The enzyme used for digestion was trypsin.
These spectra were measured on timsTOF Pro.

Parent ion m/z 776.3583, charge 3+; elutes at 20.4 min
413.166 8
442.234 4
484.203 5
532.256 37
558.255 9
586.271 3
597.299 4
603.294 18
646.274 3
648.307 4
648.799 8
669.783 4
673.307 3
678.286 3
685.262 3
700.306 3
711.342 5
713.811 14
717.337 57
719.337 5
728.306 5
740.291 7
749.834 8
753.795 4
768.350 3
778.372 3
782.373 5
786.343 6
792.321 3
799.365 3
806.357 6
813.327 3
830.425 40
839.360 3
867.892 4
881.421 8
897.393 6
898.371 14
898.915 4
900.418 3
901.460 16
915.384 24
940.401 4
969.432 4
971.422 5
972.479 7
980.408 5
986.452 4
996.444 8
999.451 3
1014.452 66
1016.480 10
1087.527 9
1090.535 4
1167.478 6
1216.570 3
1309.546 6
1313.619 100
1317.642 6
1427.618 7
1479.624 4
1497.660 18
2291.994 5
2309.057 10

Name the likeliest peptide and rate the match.
SAGNEVNNEVPEDAAINAPC[Carbamidomethyl]QK
Chance of being right: 0.99
Other candidates: nothing close

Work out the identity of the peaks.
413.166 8 PEDA internal
442.234 4 ?
484.203 5 PEDAA internal
532.256 37 y4
558.255 9 b6
586.271 3 y5-NH3
597.299 4 ?
603.294 18 y5
646.274 3 ?
648.307 4 y12-H2O²⁺
648.799 8 y12-NH3²⁺
669.783 4 ?
673.307 3 ?
678.286 3 ?
685.262 3 ?
700.306 3 y6-NH3
711.342 5 ?
713.811 14 ?
717.337 57 y6
719.337 5 ?
728.306 5 ?
740.291 7 ?
749.834 8 ?
753.795 4 ?
768.350 3 ?
778.372 3 ?
782.373 5 ?
786.343 6 b8
792.321 3 ?
799.365 3 ?
806.357 6 ?
813.327 3 ?
830.425 40 y7
839.360 3 ?
867.892 4 ?
881.421 8 ?
897.393 6 ?
898.371 14 ?
898.915 4 ?
900.418 3 ?
901.460 16 y8
915.384 24 b9
940.401 4 ?
969.432 4 ?
971.422 5 ?
972.479 7 ?
980.408 5 ?
986.452 4 a10
996.444 8 b10-H2O
999.451 3 ?
1014.452 66 b10
1016.480 10 ?
1087.527 9 y10
1090.535 4 ?
1167.478 6 ?
1216.570 3 y11
1309.546 6 ?
1313.619 100 y12
1317.642 6 ?
1427.618 7 ?
1479.624 4 b15-H2O
1497.660 18 b15
2291.994 5 ?
2309.057 10 ?